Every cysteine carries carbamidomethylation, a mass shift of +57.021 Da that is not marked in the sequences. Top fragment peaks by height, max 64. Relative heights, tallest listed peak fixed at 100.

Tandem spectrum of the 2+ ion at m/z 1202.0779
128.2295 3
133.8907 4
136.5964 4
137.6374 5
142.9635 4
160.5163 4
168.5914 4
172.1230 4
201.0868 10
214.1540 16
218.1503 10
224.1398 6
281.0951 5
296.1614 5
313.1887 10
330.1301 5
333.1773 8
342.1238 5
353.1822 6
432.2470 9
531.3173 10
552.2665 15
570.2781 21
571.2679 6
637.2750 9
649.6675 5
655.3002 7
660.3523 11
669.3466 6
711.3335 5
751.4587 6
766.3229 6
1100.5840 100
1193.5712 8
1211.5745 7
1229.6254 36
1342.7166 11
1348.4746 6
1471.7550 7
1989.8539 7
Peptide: QLAEETEMEIEPETIEVVDAK, probability 0.99
Mass error: +0.1 ppm
Cleavages seen: 11 of 20
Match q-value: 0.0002
Organism: Trichoplusia ni
Neutral mass: 2402.141 Da
Stretches of unproven order: Q1-A3, T6-M8, P12-I15, A20-K21
Peak labels:
mz,ion
1100.58,y10
1229.63,y11
570.28,int. PETIE
214.15,a2
1342.72,y12
660.35,y6
313.19,b3
531.32,y5
218.15,y2
201.09,int. AE
432.25,y4
1193.57,precursor-NH3++
333.18,y3
655.30,b6-NH3
1471.76,y13
571.27,b5
224.14,b2-H2O
669.35,int. PETIEV
296.16,b3-NH3
330.13,int. AEE

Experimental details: Species listed for the study: Spodoptera frugiperda and Trichoplusia ni. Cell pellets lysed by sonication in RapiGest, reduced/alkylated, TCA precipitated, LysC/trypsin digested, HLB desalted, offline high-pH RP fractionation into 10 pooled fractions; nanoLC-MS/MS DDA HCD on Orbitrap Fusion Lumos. The sample: strain: High Five; material: cells; extract: tryptic peptides, high pH reversed-phase prefractionated; method: MaxQuant Andromeda peak list, HCD FTMS. enzyme=trypsin. Note that fragments of known charge are reported as if singly charged.